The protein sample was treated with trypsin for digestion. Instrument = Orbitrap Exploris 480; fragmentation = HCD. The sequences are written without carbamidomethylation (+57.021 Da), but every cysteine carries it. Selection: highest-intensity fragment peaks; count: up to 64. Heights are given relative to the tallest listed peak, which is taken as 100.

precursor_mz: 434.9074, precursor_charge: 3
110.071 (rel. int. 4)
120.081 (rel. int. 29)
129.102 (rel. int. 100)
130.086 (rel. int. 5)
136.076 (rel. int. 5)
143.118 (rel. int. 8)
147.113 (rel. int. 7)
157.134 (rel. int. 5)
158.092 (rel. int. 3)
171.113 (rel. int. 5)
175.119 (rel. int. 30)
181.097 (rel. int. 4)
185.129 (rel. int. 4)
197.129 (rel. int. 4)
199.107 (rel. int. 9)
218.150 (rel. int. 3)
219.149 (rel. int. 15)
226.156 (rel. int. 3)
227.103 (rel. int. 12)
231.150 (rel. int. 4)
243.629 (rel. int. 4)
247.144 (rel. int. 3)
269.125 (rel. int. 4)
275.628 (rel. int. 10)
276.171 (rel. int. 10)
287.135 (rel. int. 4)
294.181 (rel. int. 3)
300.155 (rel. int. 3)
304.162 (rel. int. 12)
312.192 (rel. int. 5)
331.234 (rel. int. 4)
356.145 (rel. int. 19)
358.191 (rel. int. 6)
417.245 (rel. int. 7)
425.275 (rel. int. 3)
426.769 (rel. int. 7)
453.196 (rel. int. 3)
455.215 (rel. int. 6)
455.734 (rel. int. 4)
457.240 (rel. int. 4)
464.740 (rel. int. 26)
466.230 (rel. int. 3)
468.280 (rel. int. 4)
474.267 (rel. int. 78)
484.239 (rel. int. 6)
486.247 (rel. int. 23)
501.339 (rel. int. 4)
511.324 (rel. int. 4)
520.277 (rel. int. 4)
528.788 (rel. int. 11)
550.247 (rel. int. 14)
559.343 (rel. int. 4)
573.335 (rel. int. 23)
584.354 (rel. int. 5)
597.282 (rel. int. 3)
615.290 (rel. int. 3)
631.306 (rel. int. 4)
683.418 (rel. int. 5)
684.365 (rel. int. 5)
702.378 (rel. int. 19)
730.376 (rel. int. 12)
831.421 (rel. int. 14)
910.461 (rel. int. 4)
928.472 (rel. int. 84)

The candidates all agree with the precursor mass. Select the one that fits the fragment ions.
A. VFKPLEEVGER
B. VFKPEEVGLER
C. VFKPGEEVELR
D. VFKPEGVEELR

Option B: VFKPEEVGLER.

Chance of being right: 99%
Peak labels: 120.081 [imm F]; 143.118 [int(GL-CO)]; 158.092 [y1-NH3]; 171.113 [int(GL)]; 175.119 [y1]; 199.107 [int(PE-CO)]; 219.149 [a2]; 226.156 [int(KP)]; 227.103 [int(PE)]; 247.144 [b2]; 276.171 [int(FK)]; 287.135 [y2-NH3]; 300.155 [int(GLE)]; 304.162 [y2]; 356.145 [int(PEE)]; 417.245 [y3]; 455.215 [int(PEEV)]; 455.734 [y8-H2O^2+]; 457.240 [y4-NH3]; 464.740 [y8^2+]; 474.267 [y4]; 484.239 [int(KPEE)]; 520.277 [y9-NH3^2+]; 528.788 [y9^2+]; 573.335 [y5]; 684.365 [y6-H2O]; 702.378 [y6]; 730.376 [b6]; 831.421 [y7]; 910.461 [y8-H2O]; 928.472 [y8]